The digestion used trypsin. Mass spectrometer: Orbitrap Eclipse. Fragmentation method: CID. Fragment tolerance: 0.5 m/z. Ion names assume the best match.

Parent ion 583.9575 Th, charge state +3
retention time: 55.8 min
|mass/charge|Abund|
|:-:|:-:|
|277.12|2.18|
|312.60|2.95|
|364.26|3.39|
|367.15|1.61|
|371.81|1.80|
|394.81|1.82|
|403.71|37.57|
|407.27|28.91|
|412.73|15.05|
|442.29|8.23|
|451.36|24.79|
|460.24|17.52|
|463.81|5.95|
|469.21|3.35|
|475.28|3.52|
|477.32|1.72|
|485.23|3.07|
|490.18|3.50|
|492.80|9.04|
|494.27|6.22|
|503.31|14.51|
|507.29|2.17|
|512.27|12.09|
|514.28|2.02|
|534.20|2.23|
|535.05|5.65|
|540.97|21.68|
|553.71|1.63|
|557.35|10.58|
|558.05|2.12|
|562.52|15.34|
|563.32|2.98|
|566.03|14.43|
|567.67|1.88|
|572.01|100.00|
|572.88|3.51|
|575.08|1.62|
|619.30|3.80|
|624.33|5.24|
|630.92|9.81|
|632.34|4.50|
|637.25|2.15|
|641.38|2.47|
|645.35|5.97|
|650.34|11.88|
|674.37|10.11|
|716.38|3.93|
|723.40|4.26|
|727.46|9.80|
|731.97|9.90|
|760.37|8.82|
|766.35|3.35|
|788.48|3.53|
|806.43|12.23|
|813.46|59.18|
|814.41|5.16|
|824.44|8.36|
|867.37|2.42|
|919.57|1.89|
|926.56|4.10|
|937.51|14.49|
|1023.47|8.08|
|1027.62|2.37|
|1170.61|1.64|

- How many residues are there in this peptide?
  A total of 12 residues.

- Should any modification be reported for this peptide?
  Yes (acetylation on the N-terminus and a TMTpro tag on K12).

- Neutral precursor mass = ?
  Subtract 1.00728 from the m/z and multiply the result by 3: 1748.851 Da.

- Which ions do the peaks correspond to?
  364.26 = y3++ | 442.29 = y4++ | 451.36 = y1 | 490.18 = b5 | 492.80 = y5++ | 503.31 = b9-H2O++ | 512.27 = b9++ | 540.97 = y11+++ | 557.35 = y6++ | 562.52 = y2-H2O | 619.30 = b6-H2O | 630.92 = y7++ | 637.25 = b6 | 641.38 = b11-H2O++ | 650.34 = b11++ | 674.37 = y8++ | 727.46 = y3 | 731.97 = y9++ | 760.37 = y10++ | 766.35 = b7 | 867.37 = b8 | 1023.47 = b9 | 1170.61 = b10

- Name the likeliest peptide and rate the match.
  (ac)-STGDSFETRFEK(tmtpro) (prob. 0.99)

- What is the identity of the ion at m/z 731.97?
  The peak at m/z 731.97 is the ion y9++, which here means the last 9 residues (DSFETRFEK), charge 2+.

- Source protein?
  Rho-associated protein kinase 1 (ROCK1, Q13464), residues 2 to 13.

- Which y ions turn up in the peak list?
  y1, y3, y4, y5, y6, y7, y8, y9, y10 and y11.